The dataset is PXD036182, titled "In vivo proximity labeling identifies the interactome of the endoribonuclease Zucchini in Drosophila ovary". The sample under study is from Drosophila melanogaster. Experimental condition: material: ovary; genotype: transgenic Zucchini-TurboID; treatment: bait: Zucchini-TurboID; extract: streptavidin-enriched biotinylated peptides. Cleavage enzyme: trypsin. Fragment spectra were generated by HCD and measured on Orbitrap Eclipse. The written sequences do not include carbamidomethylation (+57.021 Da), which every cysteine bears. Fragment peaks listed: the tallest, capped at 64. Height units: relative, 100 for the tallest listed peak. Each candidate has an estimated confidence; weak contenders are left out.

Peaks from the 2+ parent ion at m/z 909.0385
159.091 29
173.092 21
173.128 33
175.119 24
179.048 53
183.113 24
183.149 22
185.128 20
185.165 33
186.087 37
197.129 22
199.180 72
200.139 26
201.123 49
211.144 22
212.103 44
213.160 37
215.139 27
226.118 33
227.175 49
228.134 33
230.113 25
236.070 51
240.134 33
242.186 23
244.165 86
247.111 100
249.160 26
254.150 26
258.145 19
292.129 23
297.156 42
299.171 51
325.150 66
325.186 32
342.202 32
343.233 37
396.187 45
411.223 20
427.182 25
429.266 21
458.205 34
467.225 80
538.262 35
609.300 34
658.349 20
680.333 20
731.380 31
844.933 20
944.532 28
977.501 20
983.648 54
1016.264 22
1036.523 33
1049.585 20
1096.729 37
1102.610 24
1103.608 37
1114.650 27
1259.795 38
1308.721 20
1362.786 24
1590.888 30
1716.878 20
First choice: ILDSEYLTTLLVIVPK
Reliability: 99%
Mods: none
Calculated monoisotopic mass: 1816.0598 Da
Precursor mass error: +1.5 ppm
Neutral mass: 1816.062 Da
Order not fixed by the main ion series: S4-E5, L10-I13, P15-K16
Fragment annotation:
244.17 → y2 +PK
343.23 → y3 +V
983.65 → y9
1096.73 → y10 +L
1259.80 → y11 +Y
1590.89 → y14 +DSE
227.18 → b2 +IL
342.20 → b3 +D
1036.52 → b9
411.22 → b4-18
199.18 → a2